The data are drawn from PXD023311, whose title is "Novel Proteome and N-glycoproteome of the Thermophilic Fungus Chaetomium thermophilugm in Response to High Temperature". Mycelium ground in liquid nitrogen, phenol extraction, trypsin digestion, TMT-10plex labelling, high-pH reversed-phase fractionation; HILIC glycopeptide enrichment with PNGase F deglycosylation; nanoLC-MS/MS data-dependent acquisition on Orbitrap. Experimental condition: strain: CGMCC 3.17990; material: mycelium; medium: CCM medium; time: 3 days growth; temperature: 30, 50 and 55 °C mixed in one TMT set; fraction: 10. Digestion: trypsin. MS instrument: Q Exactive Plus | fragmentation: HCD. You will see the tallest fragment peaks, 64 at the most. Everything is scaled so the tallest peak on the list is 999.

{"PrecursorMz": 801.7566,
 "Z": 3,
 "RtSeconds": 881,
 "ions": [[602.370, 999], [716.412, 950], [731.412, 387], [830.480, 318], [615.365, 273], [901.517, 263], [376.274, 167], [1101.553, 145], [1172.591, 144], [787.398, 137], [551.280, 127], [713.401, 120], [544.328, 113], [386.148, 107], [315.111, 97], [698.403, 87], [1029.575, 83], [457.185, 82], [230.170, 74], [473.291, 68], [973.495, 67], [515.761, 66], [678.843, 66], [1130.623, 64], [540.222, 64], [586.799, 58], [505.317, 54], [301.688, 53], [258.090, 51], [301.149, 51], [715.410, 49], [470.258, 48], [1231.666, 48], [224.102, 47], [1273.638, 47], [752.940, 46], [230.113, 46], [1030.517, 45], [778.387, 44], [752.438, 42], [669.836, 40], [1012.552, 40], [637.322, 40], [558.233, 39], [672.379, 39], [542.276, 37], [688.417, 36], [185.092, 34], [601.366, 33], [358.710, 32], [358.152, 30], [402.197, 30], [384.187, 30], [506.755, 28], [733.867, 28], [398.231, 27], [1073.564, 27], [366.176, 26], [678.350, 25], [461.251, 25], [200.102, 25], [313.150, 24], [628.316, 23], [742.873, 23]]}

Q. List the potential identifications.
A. [TMT6plex]-TAAAATPC[Carbamidomethyl]GAATTQAVEPEK[TMT6plex] - very high

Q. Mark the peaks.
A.
376.274  y1
505.317  y2
602.370  y3
301.688  y3(2+)
731.412  y4
830.480  y5
901.517  y6
1029.575  y7
1130.623  y8
1231.666  y9
473.291  b3
544.328  b4
615.365  b5
716.412  b6
973.495  b8
1030.517  b9
1101.553  b10
1172.591  b11
1273.638  b12
713.401  y4-H2O
1012.552  y7-NH3
698.403  b6-H2O
688.417  a6
1073.564  a10
200.102  int(QA)
230.113  int(TQ)
258.090  int(PC[Carbamidomethyl])
301.149  int(TQA)
315.111  int(PC[Carbamidomethyl]G)
386.148  int(PC[Carbamidomethyl]GA)
402.197  int(ATTQ)
457.185  int(PC[Carbamidomethyl]GAA)
558.233  int(PC[Carbamidomethyl]GAAT)
230.170  whole tag